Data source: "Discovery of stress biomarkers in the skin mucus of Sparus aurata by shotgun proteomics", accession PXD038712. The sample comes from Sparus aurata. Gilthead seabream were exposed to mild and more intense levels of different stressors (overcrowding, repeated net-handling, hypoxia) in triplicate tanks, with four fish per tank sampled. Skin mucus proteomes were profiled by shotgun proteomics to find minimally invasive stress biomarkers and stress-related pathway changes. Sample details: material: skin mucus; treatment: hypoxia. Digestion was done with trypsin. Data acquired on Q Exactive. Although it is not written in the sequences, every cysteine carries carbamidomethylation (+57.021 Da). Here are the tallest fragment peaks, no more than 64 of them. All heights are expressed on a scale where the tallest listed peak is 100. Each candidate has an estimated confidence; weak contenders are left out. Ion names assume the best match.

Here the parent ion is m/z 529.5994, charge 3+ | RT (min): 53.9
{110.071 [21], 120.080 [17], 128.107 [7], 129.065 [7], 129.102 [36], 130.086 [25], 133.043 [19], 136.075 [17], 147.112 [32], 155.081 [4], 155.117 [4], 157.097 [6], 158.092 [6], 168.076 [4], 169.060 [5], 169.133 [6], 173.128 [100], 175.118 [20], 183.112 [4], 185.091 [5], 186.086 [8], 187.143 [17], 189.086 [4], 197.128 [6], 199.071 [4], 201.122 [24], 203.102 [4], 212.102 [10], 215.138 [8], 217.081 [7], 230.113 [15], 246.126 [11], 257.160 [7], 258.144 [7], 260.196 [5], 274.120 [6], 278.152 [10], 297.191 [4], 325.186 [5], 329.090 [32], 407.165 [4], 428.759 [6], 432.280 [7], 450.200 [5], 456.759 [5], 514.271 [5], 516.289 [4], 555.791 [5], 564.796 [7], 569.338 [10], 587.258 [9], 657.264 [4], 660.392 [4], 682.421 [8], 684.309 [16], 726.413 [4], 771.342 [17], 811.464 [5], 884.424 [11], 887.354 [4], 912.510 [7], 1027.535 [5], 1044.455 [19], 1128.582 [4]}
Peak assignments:
- 147.112: y1
- 260.196: y2
- 432.280: y4
- 569.338: y5
- 682.421: y6
- 811.464: y7
- 912.510: y8
- 456.759: y8(2+)
- 1027.535: y9
- 514.271: y9(2+)
- 1128.582: y10
- 564.796: y10(2+)
- 186.086: b2
- 129.102: y1-H2O
- 130.086: y1-NH3
- 555.791: y10-H2O(2+)
- 168.076: b2-H2O
- 169.060: b2-NH3
- 329.090: b3-NH3
- 657.264: b6-H2O
- 887.354: b8-H2O
- 158.092: a2
- 110.071: Imm-H
- 133.043: Imm-C(cam)
Putative peptide: QGCLTDTELHTALK (99%)
Modified residues: only the fixed ones; Elemental formula: C66H111N19O24S; Mass error: -0.4 ppm; Cleavages seen: 10 of 13; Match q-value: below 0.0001; Species: Sparus aurata; Measured neutral mass: 1585.776 Da